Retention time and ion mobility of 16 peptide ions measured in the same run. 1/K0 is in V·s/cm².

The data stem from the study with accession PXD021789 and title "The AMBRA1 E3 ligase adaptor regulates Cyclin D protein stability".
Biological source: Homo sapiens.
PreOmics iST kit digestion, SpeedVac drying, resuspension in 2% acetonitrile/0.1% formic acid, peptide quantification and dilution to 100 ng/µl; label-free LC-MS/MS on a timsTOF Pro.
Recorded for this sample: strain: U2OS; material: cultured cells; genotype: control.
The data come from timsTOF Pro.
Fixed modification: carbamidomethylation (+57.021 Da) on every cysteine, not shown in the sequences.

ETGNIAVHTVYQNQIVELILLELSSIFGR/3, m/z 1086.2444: 47.1 min, 1/K0 1.136
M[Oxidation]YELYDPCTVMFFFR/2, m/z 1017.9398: 36.7 min, 1/K0 1.180
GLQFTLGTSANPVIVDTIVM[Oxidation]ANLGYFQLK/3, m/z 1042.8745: 42.8 min, 1/K0 1.087
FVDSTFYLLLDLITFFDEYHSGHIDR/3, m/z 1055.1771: 47.0 min, 1/K0 1.184
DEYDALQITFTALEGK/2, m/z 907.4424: 33.1 min, 1/K0 1.128
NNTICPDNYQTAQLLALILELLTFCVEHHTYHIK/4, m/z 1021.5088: 46.9 min, 1/K0 1.189
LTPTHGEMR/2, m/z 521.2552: 1.3 min, 1/K0 0.865
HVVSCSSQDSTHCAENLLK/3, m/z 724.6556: 11.7 min, 1/K0 1.006
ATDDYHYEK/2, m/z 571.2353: 0.3 min, 1/K0 0.886
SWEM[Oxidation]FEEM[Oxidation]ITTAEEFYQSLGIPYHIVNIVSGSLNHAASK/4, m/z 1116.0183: 46.1 min, 1/K0 1.216
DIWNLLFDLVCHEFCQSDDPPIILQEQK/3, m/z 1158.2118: 47.0 min, 1/K0 1.134
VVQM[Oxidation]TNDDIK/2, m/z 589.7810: 4.0 min, 1/K0 0.919
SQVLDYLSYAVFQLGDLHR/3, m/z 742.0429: 38.2 min, 1/K0 1.000
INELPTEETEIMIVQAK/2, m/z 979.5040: 24.8 min, 1/K0 1.182
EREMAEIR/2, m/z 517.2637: 4.5 min, 1/K0 0.860
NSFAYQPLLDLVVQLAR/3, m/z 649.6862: 44.2 min, 1/K0 0.938